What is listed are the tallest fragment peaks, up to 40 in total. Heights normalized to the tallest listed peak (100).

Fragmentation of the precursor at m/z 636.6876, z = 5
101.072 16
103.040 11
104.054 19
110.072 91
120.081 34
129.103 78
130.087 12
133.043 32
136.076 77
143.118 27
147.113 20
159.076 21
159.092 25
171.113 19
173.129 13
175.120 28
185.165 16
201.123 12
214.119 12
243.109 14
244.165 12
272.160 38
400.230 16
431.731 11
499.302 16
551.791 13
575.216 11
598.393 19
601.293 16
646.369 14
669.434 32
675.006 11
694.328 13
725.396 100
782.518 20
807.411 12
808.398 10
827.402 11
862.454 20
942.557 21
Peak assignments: y1 +R = 175.12 | y3 +PQ = 400.23 | y4 +V = 499.30 | y6 +PE = 725.40 | y7 +H = 862.45 | y7++ = 431.73 | y10++ +DSH = 601.29 | y11++ +W = 694.33 | b2 +TG = 159.08 | b3 +L = 272.16 | a3 = 244.17 | GL-CO internal = 143.12 | GL internal = 171.11 | QN internal = 243.11 | immonium Q = 101.07 | immonium M = 104.05 | immonium H = 110.07 | immonium C(cam) = 133.04 | immonium Y = 136.08 | immonium W = 159.09
Peptide candidates: {"TGLVYDQNMMNHC[Carbamidomethyl]NLWDSHHPEVPQR via the M+1 peak": "85%"}
From protein: Protein deacetylase HDAC6 (HDAC6, Q9UBN7)
Location: 481-506
Precursor neutral mass: 3178.402 Da (M+1 peak)

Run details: The sample was obtained from Homo sapiens. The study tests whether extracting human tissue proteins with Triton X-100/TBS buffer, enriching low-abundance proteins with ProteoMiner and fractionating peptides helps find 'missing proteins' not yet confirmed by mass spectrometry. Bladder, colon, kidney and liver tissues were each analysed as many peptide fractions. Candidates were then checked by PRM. Experimental condition: material: liver tissue; method: LC-MS/MS, Q Exactive HF. Protease used: trypsin. Dissociation method: HCD.